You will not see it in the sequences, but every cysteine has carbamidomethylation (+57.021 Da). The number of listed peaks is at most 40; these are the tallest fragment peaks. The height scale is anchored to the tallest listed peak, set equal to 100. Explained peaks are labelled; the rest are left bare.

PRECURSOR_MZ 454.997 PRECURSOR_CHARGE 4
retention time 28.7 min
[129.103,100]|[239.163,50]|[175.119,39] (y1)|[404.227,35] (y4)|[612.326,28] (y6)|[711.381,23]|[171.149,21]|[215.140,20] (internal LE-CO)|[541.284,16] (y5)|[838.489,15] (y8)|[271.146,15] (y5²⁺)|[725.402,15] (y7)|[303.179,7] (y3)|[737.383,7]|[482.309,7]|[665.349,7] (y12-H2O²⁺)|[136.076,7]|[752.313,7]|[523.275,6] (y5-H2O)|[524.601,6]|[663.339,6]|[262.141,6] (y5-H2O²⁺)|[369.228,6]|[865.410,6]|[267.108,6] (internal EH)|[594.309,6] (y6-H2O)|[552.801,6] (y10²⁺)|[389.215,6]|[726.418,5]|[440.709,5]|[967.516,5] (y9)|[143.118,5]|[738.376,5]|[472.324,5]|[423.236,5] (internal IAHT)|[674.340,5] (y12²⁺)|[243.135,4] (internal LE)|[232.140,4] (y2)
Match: VKLENEHEIIAHTAGR
Posterior probability: 98%
Share of listed intensity explained: 47%
Backbone bonds with an ion: 11 of 15
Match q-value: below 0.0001
Protein match: Translation initiation factor IF-1 (infA, P0C108)
Measured neutral mass: 1815.959 Da
Order not shown by the fragments: V1-E4, N5-E6

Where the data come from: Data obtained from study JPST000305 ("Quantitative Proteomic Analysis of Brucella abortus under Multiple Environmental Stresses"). Sample source (organism): Brucella abortus. Experimental condition: strain: 104-M; material: cells. Digestion protease: trypsin. Mass spectrometer used: Q Exactive.